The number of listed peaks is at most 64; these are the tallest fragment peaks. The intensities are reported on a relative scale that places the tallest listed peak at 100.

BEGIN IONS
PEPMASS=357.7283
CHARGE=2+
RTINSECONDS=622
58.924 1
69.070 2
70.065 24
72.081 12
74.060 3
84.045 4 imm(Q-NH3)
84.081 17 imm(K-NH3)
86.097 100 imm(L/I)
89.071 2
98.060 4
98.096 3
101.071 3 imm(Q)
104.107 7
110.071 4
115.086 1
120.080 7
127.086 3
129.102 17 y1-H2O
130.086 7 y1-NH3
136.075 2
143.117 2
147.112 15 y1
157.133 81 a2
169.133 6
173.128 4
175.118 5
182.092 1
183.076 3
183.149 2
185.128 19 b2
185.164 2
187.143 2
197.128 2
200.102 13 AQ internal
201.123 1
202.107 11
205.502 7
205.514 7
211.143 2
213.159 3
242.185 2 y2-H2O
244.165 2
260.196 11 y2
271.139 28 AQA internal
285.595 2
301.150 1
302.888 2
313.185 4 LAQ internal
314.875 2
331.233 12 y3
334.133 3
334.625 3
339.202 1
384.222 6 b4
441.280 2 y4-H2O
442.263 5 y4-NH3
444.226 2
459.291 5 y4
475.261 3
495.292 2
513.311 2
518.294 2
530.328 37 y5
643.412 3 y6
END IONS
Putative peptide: ALAQALK
Match probability: 0.98
Other candidates: none found
Monoisotopic mass: 713.4436 Da
Precursor mass error: -2.1 ppm
Share of listed intensity explained: 71%
Cleavages seen: 6 of 6
Precursor neutral mass: 713.442 Da

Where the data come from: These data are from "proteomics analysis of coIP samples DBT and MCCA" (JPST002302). Sample organism: Mus musculus. Conditions of this sample: genotype: wild type; treatment: anti-MCCA antibody pull-down. Proteins were digested with trypsin. MS instrument: Q Exactive | fragmentation: HCD.